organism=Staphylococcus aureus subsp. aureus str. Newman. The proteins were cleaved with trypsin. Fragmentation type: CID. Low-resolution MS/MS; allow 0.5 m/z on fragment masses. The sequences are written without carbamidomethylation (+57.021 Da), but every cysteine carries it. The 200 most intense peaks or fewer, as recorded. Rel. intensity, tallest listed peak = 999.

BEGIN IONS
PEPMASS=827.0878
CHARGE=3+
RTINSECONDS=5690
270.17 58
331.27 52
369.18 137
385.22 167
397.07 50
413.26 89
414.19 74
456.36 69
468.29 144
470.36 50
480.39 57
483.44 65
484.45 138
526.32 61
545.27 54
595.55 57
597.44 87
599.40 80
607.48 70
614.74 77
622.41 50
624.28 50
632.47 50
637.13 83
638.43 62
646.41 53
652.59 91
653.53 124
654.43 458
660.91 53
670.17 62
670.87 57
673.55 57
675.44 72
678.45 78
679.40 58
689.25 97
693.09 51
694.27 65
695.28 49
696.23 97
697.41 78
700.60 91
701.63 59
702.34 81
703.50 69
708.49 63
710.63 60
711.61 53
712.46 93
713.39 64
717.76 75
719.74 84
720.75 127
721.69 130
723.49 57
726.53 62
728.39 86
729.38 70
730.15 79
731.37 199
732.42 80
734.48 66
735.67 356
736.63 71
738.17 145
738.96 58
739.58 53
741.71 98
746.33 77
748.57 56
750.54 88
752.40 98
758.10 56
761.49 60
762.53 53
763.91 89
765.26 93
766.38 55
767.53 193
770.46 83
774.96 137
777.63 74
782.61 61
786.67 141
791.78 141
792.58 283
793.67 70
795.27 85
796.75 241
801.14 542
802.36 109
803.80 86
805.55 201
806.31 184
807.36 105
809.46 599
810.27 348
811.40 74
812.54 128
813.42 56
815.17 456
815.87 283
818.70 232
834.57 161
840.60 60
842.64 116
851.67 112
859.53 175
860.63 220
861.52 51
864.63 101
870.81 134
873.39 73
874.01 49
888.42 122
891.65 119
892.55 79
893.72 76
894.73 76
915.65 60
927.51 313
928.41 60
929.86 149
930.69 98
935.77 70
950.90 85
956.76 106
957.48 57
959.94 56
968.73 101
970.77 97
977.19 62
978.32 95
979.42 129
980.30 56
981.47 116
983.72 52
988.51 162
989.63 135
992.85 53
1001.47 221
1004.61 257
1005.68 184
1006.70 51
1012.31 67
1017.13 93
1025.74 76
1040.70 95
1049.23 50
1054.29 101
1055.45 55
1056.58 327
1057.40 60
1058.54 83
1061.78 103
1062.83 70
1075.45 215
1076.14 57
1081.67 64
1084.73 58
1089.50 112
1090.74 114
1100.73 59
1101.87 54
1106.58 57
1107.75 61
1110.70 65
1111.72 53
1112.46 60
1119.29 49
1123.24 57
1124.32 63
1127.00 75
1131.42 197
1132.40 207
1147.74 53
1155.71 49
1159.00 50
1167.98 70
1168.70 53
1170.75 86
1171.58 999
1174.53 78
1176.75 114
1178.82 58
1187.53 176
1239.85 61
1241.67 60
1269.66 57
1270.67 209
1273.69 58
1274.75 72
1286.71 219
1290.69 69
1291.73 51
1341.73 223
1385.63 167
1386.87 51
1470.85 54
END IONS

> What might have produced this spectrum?
KGYCLLVGIGQNSTEQDADVIAK (99%)

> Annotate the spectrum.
[(413.26, "y(4)-NH3"), (622.41, "b(5)"), (652.59, "b(12) 2+"), (696.23, "b(13) 2+"), (731.37, "y(7)"), (732.42, "y(7) isotope"), (735.67, "b(6)"), (736.63, "b(6) isotope"), (795.27, "y(15) 2+"), (834.57, "b(7)"), (859.53, "y(8)"), (891.65, "b(8)"), (892.55, "b(8) isotope"), (929.86, "y(18) 2+"), (988.51, "y(9)"), (1004.61, "b(9)"), (1005.68, "b(9) isotope"), (1061.78, "b(10)"), (1062.83, "b(10) isotope"), (1089.50, "y(10)"), (1171.58, "b(11)-H2O"), (1290.69, "y(12)"), (1291.73, "y(12) isotope")]

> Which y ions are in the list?
y7, y8, y9, y10, y12, y15 and y18.

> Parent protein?
D-aminoacyl-tRNA deacylase (dtd, A6QHH5), residues 24 to 46.